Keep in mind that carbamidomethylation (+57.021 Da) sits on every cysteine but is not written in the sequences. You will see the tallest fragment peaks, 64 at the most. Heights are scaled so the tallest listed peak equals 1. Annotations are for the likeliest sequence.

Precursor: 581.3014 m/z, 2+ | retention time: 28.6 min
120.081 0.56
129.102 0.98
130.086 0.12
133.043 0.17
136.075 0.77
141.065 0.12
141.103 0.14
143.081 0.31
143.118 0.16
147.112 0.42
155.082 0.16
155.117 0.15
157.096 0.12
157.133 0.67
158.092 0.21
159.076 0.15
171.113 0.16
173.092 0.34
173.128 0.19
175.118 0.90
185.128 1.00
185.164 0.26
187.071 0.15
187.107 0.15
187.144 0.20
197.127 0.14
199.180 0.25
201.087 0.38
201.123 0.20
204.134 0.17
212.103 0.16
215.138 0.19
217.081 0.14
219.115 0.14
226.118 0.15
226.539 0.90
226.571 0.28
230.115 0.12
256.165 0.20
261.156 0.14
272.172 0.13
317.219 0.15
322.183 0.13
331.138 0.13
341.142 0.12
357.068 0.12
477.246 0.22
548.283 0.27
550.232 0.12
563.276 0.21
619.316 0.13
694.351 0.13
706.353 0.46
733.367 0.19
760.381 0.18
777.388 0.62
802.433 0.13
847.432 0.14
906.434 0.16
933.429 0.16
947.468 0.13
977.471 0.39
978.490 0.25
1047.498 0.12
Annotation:
147.112  y1
204.134  y2
317.219  y3
477.246  y4
548.283  y5
619.316  y6
706.353  y7
777.388  y8
906.434  y9
977.471  y10
185.128  b2
256.165  b3
129.102  y1-H2O
130.086  y1-NH3
187.107  y2-NH3
157.133  a2
212.103  int ASA-H2O
230.115  int ASA
133.043  imm C(cam)
Call: LAAEASAACLGK 99%
Mods: only the fixed ones
Error: +2.0 ppm

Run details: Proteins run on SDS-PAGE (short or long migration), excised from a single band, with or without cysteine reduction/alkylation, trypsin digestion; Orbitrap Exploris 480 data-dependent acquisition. Proteolysis: trypsin. The mass spectrometer used for acquisition was Orbitrap Exploris 480.